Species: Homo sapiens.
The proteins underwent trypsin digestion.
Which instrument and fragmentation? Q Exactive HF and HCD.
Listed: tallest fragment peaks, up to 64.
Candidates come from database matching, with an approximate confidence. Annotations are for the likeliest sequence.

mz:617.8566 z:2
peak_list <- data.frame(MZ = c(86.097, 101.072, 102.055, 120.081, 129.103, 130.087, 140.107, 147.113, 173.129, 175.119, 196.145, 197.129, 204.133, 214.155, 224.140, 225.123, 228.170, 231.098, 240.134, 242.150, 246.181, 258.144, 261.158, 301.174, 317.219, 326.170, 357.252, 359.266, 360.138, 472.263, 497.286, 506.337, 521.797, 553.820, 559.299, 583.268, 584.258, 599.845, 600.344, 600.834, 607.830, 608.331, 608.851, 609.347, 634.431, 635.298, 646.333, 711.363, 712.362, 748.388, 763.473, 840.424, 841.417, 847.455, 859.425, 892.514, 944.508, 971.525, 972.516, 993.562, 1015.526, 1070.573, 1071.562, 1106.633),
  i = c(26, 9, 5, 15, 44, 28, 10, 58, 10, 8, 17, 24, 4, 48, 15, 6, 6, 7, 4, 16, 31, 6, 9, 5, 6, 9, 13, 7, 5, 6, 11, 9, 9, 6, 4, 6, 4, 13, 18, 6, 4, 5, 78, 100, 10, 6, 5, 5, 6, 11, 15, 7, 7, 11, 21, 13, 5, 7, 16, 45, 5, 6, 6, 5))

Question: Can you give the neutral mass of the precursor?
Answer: Multiplying (m/z − 1.00728) by 2 gives a neutral mass of 1233.699 Da.

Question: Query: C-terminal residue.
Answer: Lysine, symbol K.

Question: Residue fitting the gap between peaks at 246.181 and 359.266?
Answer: Gap of 113.085 observed, consistent with residue mass 113.084 for leucine or isoleucine (L/I).

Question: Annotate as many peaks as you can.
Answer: 609.347 (precursor-NH3++) | 608.851 (precursor-H2O++) | 147.113 (y1+) | 214.155 (a2+) | 993.562 (y8+) | 129.103 (y1-H2O+) | 246.181 (y2+) | 130.087 (y1-NH3+) | 86.097 (immonium L/I) | 859.425 (b7-NH3+) | 242.150 (b2+) | 763.473 (y6+) | 120.081 (immonium F) | 224.140 (b2-H2O+) | 892.514 (y7+) | 497.286 (y8++) | 634.431 (y5+) | 506.337 (y4+) | 261.158 (int(FI)) | 101.072 (a1+) | 326.170 (b3-NH3+) | 359.266 (y3+) | 971.525 (b8-H2O+) | 231.098 (int(TE)) | 225.123 (b2-NH3+) | 258.144 (int(EK)) | 228.170 (y2-H2O+) | 583.268 (b5-H2O+) | 360.138 (int(TEE)) | 711.363 (b6-H2O+) | 102.055 (immonium E) | 584.258 (b5-NH3+) | 240.134 (int(EK-H2O))

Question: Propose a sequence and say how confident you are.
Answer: QLTEEKFIVK (prob. 99%)